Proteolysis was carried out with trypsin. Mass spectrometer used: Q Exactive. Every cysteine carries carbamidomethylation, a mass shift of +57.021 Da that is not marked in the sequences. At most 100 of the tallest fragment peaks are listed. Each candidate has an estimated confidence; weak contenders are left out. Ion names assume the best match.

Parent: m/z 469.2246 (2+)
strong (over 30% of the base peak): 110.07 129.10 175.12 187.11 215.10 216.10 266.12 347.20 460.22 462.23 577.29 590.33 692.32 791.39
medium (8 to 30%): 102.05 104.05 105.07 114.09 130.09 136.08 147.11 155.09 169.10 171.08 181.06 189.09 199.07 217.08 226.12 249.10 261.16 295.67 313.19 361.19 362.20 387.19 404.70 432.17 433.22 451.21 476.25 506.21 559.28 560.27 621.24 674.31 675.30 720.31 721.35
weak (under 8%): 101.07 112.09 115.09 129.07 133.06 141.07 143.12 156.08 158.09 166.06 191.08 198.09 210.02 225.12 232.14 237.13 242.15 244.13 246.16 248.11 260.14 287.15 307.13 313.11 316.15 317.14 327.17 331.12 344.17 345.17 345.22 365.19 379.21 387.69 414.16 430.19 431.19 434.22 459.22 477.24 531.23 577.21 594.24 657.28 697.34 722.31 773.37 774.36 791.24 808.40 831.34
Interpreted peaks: 175.12 = y(1), 246.16 = y(2), 347.20 = y(3), 462.23 = y(4), 590.33 = y(5), 295.67 = y(5)++, 808.40 = y(7), 404.70 = y(7)++, 217.08 = b(2), 158.09 = y(1)-NH3, 287.15 = y(5)-NH3++, 199.07 = b(2)-H2O, 102.05 = a(1), 189.09 = a(2), 460.22 = prec-H2O++, 327.17 = int(KDT-H2O), 345.17 = int(KDT), 104.05 = Imm-M, 112.09 = Imm-R-NH3
Proposed peptide: ESMKDTAR
Conf.: secure
Chemical formula: C36H64N12O15S | Monoisotopic mass: 936.4335 Da | Share of listed intensity explained: 22% | Cleavages seen: 7 of 7 | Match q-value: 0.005 | Observed mass: 936.435 Da | Order not fixed by the main ion series: none